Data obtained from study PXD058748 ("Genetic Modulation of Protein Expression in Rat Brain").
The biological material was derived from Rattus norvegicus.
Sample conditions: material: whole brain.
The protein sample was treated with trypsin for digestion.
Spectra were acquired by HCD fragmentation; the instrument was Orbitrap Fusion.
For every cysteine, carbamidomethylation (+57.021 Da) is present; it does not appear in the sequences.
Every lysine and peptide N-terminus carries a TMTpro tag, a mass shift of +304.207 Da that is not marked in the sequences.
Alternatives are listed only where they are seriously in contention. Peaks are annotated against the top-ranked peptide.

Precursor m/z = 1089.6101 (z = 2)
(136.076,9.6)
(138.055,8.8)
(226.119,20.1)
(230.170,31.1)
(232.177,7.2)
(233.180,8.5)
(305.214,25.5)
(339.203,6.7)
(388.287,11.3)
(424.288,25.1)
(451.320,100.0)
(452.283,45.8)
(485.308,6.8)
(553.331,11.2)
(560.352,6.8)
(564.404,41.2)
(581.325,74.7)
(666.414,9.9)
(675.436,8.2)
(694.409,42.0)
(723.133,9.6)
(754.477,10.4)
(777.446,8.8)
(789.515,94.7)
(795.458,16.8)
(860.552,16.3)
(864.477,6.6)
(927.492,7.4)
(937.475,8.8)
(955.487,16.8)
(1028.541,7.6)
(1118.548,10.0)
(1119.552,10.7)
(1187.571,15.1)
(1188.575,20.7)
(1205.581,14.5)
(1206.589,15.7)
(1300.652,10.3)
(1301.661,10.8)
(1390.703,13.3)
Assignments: {"immonium Y": 136.076, "internal PQ": 226.119, "whole tag": 305.214, "internal PQI": 339.203, "a(1)": 424.288, "y(1)": 451.320, "b(1)": 452.283, "a(2)": 553.331, "y(2)": 564.404, "b(2)": 581.325, "a(3)": 666.414, "y(3)-NH3": 675.436, "b(3)": 694.409, "b(4)-H2O": 777.446, "y(4)": 789.515, "b(4)": 795.458, "y(5)": 860.552, "a(5)": 927.492, "b(5)-H2O": 937.475, "b(5)": 955.487, "b(6)": 1118.548, "b(6) 13C": 1119.552, "b(7)-H2O": 1187.571, "b(7)-H2O 13C": 1188.575, "b(7)": 1205.581, "b(7) 13C": 1206.589, "b(8)-H2O": 1300.652, "b(8)-H2O 13C": 1301.661}
Call: FELTCYSLAPQIK
Reliability: high
Elemental formula: C88[13C]14H162N18[15N]4O27S; Precursor mass error: +0.2 ppm; Backbone bonds with an ion: 11 of 12; Protein match: Argininosuccinate synthase (Ass1, P09034); Residues whose order the peaks leave open: P10-Q11